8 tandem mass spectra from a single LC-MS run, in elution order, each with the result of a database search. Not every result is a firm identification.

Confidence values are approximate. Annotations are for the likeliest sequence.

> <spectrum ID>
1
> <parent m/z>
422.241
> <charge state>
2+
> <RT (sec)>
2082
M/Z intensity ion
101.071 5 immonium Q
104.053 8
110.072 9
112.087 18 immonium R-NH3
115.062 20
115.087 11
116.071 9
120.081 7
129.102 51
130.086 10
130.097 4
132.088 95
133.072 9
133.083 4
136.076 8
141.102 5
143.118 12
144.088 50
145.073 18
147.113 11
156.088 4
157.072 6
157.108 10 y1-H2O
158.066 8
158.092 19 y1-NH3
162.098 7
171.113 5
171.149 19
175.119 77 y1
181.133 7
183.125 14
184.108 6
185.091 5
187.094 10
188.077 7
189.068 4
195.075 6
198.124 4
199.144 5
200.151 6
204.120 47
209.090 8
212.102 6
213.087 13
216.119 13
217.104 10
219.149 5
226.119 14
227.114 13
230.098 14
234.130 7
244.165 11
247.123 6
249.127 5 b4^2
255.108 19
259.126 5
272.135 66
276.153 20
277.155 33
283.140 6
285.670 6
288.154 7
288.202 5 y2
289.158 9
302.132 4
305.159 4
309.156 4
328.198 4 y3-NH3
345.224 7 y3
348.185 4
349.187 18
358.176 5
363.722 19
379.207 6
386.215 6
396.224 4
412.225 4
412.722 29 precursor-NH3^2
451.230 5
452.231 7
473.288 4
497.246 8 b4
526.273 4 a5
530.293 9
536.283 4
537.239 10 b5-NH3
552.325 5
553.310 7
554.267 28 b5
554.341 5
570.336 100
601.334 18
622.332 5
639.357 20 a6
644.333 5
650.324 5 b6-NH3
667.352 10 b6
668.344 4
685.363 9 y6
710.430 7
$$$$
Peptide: RPQDGLR with an M+2 precursor
Reliability: fair
Precursor neutral mass: 842.467 Da (M+2 peak)

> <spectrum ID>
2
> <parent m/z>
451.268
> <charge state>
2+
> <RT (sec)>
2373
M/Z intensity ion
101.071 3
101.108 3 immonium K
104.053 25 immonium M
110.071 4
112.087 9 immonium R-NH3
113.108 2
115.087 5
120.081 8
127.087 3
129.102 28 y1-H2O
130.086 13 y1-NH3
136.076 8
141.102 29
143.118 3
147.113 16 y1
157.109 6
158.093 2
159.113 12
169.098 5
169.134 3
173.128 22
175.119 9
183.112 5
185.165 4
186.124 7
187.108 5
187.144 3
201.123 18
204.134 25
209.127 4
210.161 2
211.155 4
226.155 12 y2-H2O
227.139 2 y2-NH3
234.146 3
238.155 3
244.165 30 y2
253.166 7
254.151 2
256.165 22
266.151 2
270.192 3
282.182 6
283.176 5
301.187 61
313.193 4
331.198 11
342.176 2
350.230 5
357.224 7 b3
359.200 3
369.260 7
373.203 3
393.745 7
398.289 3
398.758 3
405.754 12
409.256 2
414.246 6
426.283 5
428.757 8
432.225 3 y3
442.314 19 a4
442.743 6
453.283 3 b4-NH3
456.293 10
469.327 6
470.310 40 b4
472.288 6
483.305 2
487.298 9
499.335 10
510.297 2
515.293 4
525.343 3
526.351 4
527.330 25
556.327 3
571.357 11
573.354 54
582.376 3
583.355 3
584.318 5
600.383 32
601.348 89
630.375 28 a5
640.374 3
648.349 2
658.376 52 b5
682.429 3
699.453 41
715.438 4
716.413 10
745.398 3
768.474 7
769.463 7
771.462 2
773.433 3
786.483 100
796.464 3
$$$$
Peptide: RVTIM(cam)PK
Reliability: speculative
Also possible: RVTIMPK(cam) - speculative
Localization is not certain.
Precursor neutral mass: 900.521 Da

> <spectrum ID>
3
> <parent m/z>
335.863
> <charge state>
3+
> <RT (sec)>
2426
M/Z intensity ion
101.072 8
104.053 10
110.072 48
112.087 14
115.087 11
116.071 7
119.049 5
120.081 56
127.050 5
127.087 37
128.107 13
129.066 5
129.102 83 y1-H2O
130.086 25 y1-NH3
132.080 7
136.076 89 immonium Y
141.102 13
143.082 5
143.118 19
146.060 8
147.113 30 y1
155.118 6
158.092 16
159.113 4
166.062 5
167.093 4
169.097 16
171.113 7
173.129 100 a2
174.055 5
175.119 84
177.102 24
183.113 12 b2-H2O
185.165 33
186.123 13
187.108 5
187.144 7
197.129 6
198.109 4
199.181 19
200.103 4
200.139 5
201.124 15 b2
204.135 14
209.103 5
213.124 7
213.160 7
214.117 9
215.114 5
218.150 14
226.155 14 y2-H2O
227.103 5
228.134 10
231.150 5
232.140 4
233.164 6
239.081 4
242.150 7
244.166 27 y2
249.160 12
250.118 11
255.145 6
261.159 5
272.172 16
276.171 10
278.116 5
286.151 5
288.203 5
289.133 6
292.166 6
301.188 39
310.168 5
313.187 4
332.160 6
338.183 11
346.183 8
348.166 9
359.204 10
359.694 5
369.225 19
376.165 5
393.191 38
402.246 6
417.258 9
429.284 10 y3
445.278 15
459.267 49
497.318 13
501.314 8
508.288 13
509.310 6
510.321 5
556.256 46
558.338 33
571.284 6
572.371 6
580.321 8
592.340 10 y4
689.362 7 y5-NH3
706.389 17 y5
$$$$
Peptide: SIVNYK(cam)PK
Reliability: fair
Precursor neutral mass: 1004.567 Da

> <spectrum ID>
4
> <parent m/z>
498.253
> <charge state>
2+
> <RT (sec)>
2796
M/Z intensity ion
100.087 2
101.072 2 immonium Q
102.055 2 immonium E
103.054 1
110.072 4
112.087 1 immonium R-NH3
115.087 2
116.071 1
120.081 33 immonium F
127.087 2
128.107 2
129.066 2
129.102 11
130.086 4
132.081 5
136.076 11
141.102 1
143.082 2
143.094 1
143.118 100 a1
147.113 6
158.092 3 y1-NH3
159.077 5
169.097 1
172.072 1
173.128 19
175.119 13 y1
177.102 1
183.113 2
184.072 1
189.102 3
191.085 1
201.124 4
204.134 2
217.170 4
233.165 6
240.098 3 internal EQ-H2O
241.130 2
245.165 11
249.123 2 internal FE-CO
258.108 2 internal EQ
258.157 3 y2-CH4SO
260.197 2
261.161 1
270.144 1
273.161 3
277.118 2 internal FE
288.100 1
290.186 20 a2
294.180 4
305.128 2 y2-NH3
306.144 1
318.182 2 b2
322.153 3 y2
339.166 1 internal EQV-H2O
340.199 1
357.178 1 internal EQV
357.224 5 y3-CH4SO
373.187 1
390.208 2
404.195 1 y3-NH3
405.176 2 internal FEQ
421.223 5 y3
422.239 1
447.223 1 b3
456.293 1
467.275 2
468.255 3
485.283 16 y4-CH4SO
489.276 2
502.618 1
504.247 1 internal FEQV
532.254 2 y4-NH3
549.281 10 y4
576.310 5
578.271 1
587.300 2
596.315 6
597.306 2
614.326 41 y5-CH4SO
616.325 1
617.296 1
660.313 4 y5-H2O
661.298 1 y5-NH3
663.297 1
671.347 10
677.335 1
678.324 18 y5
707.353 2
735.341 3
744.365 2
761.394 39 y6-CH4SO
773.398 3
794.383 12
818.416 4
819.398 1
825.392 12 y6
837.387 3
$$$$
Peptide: (cam)-LFEQVM(ox)R
Reliability: tentative
Precursor neutral mass: 994.491 Da

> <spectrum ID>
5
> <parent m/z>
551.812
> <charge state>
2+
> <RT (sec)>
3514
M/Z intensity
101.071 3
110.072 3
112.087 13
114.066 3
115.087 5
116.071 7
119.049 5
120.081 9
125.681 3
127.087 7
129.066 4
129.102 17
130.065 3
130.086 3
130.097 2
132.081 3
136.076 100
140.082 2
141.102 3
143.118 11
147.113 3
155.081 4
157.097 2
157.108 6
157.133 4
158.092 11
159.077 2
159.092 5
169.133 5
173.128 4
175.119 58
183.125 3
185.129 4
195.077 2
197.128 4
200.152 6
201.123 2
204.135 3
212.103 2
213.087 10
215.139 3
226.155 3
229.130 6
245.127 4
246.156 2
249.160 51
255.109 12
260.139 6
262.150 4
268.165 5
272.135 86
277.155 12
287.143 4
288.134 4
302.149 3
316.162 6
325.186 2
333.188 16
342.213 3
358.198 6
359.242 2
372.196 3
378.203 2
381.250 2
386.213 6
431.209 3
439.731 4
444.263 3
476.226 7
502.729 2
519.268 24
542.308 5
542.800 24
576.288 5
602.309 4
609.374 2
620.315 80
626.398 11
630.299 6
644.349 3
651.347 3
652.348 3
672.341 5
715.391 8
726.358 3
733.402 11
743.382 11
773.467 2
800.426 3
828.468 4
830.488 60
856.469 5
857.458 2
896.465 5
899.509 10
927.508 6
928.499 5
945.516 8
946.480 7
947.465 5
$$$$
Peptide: none found
Precursor neutral mass: 1101.609 Da

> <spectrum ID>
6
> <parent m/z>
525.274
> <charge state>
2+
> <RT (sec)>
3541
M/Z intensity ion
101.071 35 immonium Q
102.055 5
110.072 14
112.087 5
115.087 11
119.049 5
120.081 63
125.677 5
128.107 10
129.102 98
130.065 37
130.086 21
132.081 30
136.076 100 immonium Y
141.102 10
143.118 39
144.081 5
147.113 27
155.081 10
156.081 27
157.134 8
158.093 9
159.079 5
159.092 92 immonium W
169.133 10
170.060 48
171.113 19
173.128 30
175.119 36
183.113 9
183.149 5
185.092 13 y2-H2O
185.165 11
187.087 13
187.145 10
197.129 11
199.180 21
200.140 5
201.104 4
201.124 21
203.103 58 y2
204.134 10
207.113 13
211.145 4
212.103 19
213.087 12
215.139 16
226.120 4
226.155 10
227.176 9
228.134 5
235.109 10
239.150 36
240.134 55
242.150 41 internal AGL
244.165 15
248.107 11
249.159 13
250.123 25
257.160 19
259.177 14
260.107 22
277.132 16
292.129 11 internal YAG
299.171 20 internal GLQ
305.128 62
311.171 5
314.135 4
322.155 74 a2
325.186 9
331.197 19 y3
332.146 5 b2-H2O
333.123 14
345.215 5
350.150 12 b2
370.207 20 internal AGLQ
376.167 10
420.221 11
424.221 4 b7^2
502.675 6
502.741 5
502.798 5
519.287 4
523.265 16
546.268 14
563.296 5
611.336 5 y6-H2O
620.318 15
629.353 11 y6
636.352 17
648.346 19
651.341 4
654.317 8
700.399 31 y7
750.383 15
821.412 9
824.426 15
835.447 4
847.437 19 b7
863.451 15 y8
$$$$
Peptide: WYAGLQKPS
Reliability: tentative
Precursor neutral mass: 1048.533 Da

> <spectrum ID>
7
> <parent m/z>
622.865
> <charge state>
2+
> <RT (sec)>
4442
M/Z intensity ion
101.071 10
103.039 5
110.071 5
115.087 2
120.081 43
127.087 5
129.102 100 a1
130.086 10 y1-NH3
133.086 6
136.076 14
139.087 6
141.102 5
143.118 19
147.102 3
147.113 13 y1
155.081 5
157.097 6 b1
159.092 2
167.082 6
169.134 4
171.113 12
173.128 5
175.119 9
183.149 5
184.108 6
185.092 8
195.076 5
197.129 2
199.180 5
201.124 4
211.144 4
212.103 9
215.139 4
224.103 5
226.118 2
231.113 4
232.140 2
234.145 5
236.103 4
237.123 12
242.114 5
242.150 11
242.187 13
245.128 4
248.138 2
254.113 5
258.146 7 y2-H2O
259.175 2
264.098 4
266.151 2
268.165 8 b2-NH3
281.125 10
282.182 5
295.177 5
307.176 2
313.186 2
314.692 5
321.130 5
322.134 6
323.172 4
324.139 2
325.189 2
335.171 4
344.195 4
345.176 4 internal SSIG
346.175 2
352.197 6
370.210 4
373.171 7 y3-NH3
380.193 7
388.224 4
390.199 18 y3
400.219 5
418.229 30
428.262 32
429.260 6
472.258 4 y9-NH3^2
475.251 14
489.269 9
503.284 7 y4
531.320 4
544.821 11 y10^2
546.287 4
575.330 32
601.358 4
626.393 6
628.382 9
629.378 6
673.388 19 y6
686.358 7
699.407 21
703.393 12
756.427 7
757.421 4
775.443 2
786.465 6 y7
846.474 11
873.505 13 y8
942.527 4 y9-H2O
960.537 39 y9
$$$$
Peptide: (carb)-LKSSIGLINEK
Reliability: good
Precursor neutral mass: 1243.715 Da

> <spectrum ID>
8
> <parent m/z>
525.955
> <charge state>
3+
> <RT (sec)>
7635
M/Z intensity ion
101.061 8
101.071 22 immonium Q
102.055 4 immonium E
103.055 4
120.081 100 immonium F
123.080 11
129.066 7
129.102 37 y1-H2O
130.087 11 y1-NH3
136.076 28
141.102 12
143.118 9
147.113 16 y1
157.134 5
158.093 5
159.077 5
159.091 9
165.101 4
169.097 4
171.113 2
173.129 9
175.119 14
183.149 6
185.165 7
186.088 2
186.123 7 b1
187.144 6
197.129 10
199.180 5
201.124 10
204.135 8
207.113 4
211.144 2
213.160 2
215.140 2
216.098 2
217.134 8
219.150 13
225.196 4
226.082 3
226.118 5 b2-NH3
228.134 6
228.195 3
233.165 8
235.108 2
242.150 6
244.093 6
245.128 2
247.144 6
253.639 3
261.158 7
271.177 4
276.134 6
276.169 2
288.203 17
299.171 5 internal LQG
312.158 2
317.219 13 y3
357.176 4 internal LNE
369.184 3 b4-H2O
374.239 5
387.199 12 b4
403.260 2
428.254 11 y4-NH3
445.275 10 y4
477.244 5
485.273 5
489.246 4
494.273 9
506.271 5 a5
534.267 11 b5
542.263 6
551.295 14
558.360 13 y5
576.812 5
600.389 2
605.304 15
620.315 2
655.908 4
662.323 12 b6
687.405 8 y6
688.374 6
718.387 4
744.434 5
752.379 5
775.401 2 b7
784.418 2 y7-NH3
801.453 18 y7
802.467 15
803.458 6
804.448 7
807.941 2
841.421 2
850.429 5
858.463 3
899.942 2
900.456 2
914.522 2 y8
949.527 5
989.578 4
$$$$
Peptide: (cam)-KGGSFQLNELQGLK
Reliability: tentative
Also possible: K(cam)GGSFQLNELQGLK - speculative
Localization is not certain.
Precursor neutral mass: 1574.843 Da

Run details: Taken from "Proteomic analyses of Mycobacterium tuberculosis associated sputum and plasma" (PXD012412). The study covers Mycobacterium tuberculosis and Homo sapiens. Proteins digested by filter-aided sample preparation (FASP) with trypsin; shotgun LC-MS/MS on an Ultimate 3000 nano-LC coupled to a Q Exactive mass spectrometer, data-dependent acquisition. Experimental condition: extract: FASP tryptic digest. Digestion: trypsin. MS/MS on Q Exactive, fragmentation by HCD.